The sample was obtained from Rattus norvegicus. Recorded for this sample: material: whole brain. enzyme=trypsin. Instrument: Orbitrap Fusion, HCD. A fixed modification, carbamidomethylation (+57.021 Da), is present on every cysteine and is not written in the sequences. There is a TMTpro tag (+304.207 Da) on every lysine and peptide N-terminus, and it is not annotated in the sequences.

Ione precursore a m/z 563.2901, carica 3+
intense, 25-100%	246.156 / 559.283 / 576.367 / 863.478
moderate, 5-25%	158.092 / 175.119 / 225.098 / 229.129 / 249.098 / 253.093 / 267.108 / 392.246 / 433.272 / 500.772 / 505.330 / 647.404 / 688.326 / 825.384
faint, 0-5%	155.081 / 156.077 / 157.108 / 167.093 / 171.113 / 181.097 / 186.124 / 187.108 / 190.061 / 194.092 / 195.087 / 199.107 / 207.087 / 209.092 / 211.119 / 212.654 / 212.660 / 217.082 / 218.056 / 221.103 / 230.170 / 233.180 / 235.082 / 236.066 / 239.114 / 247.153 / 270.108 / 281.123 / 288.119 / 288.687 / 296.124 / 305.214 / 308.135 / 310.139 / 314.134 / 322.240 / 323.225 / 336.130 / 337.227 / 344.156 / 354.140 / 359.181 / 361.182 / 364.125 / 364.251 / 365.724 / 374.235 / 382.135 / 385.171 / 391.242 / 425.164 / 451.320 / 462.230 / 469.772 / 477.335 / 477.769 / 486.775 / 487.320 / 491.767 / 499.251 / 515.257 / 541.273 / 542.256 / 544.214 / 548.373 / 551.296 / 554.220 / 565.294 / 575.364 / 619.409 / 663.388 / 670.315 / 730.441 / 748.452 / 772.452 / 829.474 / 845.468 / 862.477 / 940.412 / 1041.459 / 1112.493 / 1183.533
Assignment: SIAATDHEPTDAR (very strong, 99%)
Modifications: only the fixed ones
Molecular formula: C64[13C]7H115N19[15N]2O26
Monoisotopic mass: 1686.8498 Da
Error: -0.8 ppm
Intensity explained: 81%
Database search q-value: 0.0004
Measured neutral mass: 1686.848 Da
Matched peaks:
246.156,y2
559.283,y5
863.478,b6
576.367,b3
175.119,y1
505.330,b2
392.246,b1
647.404,b4
267.108,int(HE)
825.384,y7
229.129,y2-NH3
688.326,y6
158.092,y1-NH3
500.772,b7^2
225.098,int(DH-CO)
253.093,int(DH)
249.098,int(HE-H2O)
239.114,int(HE-CO)
487.320,b2-H2O
845.468,b6-H2O
748.452,b5
305.214,intact tag
670.315,y6-H2O
314.134,int(PTD)
542.256,y5-NH3
477.335,a2
217.082,int(TD)
382.135,int(DHE)
354.140,int(TDH)
296.124,int(PTD-H2O)
730.441,b5-H2O
565.294,b8^2
336.130,int(TDH-H2O)
541.273,y5-H2O
548.373,a3
270.108,int(ATD-H2O)
157.108,y1-H2O
344.156,y3-NH3
364.251,a1
364.125,int(DHE-H2O)
361.182,y3
385.171,int(PTDA)
940.412,y8
619.409,a4
199.107,int(PT)
181.097,y3^2
1041.459,y9
1183.533,y11
491.767,b7-H2O^2
462.230,y4
171.113,int(PT-CO)
288.119,int(ATD)
1112.493,y10